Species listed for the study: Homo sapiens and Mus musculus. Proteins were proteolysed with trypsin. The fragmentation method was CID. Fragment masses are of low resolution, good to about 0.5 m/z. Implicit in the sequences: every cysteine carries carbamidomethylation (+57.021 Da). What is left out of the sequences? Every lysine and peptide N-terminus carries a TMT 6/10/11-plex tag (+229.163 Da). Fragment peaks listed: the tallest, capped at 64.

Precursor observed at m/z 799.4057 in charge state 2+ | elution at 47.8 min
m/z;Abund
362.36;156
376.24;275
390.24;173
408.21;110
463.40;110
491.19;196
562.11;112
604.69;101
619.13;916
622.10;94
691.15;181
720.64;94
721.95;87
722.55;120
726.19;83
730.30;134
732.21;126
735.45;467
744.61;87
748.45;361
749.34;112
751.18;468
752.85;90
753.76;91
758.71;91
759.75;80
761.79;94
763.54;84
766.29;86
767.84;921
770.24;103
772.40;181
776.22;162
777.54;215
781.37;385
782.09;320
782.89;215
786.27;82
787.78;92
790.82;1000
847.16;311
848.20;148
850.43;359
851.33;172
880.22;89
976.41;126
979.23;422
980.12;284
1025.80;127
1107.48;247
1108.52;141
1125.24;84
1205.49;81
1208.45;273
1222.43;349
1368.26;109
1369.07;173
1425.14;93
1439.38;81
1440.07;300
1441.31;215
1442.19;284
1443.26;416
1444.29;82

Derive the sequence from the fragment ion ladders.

Precursor record: m/z 799.4057 | charge 2+ | neutral mass 1596.797 Da.

y series, read from the C-terminus, beginning at water plus a proton (19.018):
y1 376.24: +357.22 = K(+229.16)
y(n) 562.11: +185.87 = maybe W, or A + D, or E + G, or S + V; order not shown
y(n) 619.13: +57.02 = G
y(n) 748.45: +129.32 = E
y(n) 847.16: +98.71 = V
y(n) 976.41: +129.25 = E
y(n) 1107.48: +131.07 = M
y(n) 1208.45: +100.97 = T
Subtracting the last y ion from MH+: 389.35 = C(+57.02) with the terminal +229.16

We read the b series from the N-terminus, starting from a proton (1.007):
b1 390.24: +389.23 = C(+57.02) with the terminal +229.16
b2 491.19: +100.95 = T
b3 622.10: +130.91 = M
b4 751.18: +129.08 = E
b5 850.43: +99.25 = V
b6 979.23: +128.80 = E
b(n) 1222.43: +243.20 = maybe D + Q, or E + N, or G + W, or R + S; order not shown
Spacing between the final b ion and MH+ minus water: 357.36 = K(+229.16)

Partial sequence: CTMEVEG<gap 185.87>K.

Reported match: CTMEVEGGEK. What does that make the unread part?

185.87 Da is GE, whose residues add up to 186.064.
The peptide's calculated mass is 1596.789 Da.

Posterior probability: 99%
Ions assigned: 619.13 (y4); 751.18 (b4); 979.23 (b6); 748.45 (y5); 850.43 (b5); 1222.43 (b9); 847.16 (y6); 980.12 (b6 13C); 376.24 (y1); 1208.45 (y9); 1107.48 (y8); 491.19 (b2); 390.24 (b1); 851.33 (b5 13C); 848.20 (y6 13C); 1108.52 (y8 13C); 730.30 (y5-H2O); 976.41 (y7); 562.11 (y3); 749.34 (y5 13C); 604.69 (y9++); 622.10 (b3)